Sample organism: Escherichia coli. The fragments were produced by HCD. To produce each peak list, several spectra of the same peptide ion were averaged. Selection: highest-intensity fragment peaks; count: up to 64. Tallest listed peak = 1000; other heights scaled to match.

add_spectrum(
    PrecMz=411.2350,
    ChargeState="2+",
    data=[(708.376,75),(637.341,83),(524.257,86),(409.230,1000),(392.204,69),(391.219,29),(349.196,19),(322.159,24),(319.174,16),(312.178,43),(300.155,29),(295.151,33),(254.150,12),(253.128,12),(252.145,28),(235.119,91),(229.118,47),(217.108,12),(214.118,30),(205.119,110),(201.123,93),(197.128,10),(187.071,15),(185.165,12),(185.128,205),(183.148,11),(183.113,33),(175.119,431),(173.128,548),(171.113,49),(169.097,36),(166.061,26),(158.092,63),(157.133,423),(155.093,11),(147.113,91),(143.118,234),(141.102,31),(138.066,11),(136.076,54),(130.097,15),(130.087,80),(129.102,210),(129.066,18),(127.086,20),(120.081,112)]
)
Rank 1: LAIDPHR 99%
Elemental formula: C36H60N12O10; Theoretical neutral mass: 820.4555 Da; Intensity explained: 60%; Backbone bonds with an ion: 6 of 6; Order not shown by the fragments: none
Peak annotations: a(2) = 157.133, y(1)-NH3 = 158.092, y(1) = 175.119, b(2) = 185.128, internal ID-CO = 201.123, internal ID = 229.118, internal PH = 235.119, y(2)-NH3 = 295.151, internal AID = 300.155, y(2) = 312.178, y(5)++ = 319.174, y(3)-H2O = 391.219, y(3)-NH3 = 392.204, y(3) = 409.230, y(4) = 524.257, y(5) = 637.341, y(6) = 708.376